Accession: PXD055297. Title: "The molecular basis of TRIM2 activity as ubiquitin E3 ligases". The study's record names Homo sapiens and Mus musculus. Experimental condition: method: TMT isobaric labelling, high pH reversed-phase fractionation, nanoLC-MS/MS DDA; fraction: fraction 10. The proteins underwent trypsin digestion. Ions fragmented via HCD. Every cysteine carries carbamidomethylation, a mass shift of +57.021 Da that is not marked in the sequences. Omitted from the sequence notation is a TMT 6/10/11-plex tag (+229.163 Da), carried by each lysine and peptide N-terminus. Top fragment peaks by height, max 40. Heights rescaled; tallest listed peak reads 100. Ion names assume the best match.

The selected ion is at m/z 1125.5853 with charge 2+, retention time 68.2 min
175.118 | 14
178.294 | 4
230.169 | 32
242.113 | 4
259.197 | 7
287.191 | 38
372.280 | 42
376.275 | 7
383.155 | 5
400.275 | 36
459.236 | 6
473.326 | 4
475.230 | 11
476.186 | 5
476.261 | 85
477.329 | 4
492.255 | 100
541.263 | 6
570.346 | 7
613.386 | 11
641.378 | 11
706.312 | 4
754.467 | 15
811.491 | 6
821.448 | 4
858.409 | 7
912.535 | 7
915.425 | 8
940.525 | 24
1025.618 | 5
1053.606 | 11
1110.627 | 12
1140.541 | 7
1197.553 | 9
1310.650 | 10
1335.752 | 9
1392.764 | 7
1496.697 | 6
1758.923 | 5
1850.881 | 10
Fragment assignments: y1 +R at 175.118; y4 +P(ox)GF at 492.255; y8 at 858.409; y9 +G at 915.425; y11 +PQ at 1140.541; y12 +G at 1197.553; y13 +I at 1310.650; y15 +GE at 1496.697; y19 at 1850.881; b1 +G at 287.191; b2 +L at 400.275; b4 +P(ox)G at 570.346; b5 +A at 641.378; b6 +L at 754.467; b7 +G at 811.491; b8 +E at 940.525; b9 +I at 1053.606; b10 +G at 1110.627; b12 +PQ at 1335.752; b13 +G at 1392.764; b17 at 1758.923; y4-NH3 at 475.230; a1 at 259.197; a2 at 372.280; a5 at 613.386; a8 at 912.535; a9 at 1025.618; int(P(ox)GA) at 242.113; int(PGDP(ox)) at 383.155; int(P(ox)GALGE) at 541.263; cleaved tag at 230.169
Shortlist:
  GLP(ox)GALGEIGPQGPPGDP(ox)GFR	0.65
  GLP(ox)GALGEIGPQGPP(ox)GDPGFR	0.05
  something else	0.30
Too few site-determining ions to place the modification firmly.